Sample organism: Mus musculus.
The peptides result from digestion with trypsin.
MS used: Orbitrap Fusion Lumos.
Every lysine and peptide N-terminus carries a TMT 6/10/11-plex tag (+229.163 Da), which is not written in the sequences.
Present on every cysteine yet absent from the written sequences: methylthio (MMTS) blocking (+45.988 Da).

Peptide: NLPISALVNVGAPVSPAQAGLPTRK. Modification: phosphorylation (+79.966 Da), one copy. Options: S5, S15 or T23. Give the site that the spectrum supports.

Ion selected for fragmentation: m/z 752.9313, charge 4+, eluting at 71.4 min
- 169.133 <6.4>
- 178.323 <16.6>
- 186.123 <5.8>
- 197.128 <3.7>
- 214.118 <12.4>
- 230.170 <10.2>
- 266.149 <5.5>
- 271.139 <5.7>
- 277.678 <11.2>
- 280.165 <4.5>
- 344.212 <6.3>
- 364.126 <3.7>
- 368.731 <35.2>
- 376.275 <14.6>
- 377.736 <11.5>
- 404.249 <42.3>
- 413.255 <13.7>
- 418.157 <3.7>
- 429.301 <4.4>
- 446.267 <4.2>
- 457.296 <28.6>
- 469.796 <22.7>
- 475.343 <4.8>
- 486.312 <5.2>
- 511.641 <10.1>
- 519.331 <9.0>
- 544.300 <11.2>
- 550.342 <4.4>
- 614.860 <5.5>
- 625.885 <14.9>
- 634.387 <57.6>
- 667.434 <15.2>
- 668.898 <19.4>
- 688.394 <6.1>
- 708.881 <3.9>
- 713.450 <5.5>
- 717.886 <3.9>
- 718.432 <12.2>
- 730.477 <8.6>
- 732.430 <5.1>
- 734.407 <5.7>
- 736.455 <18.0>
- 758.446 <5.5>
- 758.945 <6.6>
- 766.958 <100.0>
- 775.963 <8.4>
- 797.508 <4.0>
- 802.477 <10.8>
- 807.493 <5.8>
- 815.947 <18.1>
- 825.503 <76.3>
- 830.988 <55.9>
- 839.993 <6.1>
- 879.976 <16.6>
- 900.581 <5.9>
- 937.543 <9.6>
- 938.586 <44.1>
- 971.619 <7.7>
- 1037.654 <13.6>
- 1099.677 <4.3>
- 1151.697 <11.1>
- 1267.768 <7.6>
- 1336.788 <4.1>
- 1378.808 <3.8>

Take y10^2 at 634.387, y4 at 730.477 and y7 at 971.619: this evidence fits S15 and not T23. Fits S15, not S5: y13^2 at 815.947, b6 at 825.503 and b7 at 938.586. With the modification at S15, the peptide reads NLPISALVNVGAPVS(ph)PAQAGLPTRK.

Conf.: 99%
Peak identities: {"376.275": "y1", "730.477": "y4", "900.581": "y6", "971.619": "y7", "486.312": "y7^2", "1099.677": "y8", "550.342": "y8^2", "1267.768": "y10", "634.387": "y10^2", "717.886": "y11^2", "815.947": "y13^2", "544.300": "y13^3", "879.976": "y15^2", "344.212": "b1", "457.296": "b2", "667.434": "b4", "825.503": "b6", "938.586": "b7", "1037.654": "b8", "1151.697": "b9", "713.450": "y4-NH3", "1336.788": "y11-H3PO4", "668.898": "y11-H3PO4^2", "708.881": "y11-H2O^2", "718.432": "y12-H3PO4^2", "766.958": "y13-H3PO4^2", "802.477": "y14-H3PO4^2", "830.988": "y15-H3PO4^2", "937.543": "y17-H3PO4^2", "736.455": "b5-H2O", "807.493": "b6-H2O", "429.301": "a2", "797.508": "a6", "169.133": "int PV-CO", "186.123": "int VN-CO", "197.128": "int PV", "214.118": "int VN", "271.139": "int NVG", "364.126": "int PVS(ph)", "230.170": "tag ion"}